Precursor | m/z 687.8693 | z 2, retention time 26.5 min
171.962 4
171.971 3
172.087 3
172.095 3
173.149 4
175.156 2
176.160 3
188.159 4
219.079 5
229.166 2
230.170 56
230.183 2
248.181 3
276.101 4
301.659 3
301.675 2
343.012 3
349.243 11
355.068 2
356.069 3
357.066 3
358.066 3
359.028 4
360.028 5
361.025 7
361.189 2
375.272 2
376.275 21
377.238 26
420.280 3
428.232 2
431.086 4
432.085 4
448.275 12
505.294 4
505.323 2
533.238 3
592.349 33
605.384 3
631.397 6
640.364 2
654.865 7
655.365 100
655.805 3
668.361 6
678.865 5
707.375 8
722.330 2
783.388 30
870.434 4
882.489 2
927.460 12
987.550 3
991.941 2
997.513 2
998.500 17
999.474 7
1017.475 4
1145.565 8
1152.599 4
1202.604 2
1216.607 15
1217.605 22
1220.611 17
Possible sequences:
1. (+229.16)-FAGYDSEK(+229.16) - firm, 99%
Mods: a TMT 6/10/11-plex tag on the N-terminus and a TMT 6/10/11-plex tag on K8
Calculated mass: 1373.7233 Da
Intensity explained: 45%
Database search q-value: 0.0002
Organism: Oceanidesulfovibrio marinus
Residues the ladder does not order: none
Interpreted peaks: cleaved tag 230.170, a1 349.243, y1 376.275, b1 377.238, a2 420.280, b2 448.275, b3 505.294, y2 505.323, y3 592.349, a4 640.364, b4 668.361, precursor-H2O²⁺ 678.865, y4 707.375, b5 783.388, y6 927.460, y7 998.500

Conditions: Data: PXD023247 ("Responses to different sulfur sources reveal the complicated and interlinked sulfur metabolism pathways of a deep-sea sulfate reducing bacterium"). Source organism: Oceanidesulfovibrio marinus. Sample details: run type: fraction series; strain: CS1; material: cells. The peptides result from digestion with trypsin. MS instrument: Q Exactive Plus | fragmentation: HCD.